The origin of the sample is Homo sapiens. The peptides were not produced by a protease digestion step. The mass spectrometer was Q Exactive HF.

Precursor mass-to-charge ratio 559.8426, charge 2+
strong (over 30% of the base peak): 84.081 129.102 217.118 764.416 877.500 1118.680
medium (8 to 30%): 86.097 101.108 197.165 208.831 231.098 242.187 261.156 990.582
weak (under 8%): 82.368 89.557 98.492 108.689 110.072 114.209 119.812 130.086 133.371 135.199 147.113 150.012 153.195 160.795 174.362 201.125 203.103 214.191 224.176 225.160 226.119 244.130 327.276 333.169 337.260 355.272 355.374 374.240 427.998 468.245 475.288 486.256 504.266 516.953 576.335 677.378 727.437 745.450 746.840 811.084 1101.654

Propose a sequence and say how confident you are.
KIISTTTLNK - very strong, 99%

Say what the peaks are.
| m/z | ion |
|---|---|
| 147.113 | y1 +K |
| 261.156 | y2 +N |
| 374.240 | y3 +L |
| 475.288 | y4 +T |
| 576.335 | y5 +T |
| 677.378 | y6 +T |
| 764.416 | y7 +S |
| 877.500 | y8 +I |
| 990.582 | y9 +I |
| 242.187 | b2 +KI |
| 355.272 | b3 +I |
| 745.450 | b7 |
| 129.102 | y1-H2O |
| 130.086 | y1-NH3 |
| 244.130 | y2-NH3 |
| 224.176 | b2-H2O |
| 225.160 | b2-NH3 |
| 337.260 | b3-H2O |
| 727.437 | b7-H2O |
| 101.108 | a1 |
| 214.191 | a2 |
| 327.276 | a3 |
| 1118.680 | p |
| 201.125 | int IS |
| 203.103 | int TT |
| 84.081 | immonium K-NH3 |
| 86.097 | immonium L/I |

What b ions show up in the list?
b2, b3 and b7.

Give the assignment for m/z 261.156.
m/z 261.156 is y2: the last 2 residues (NK), charge 1+.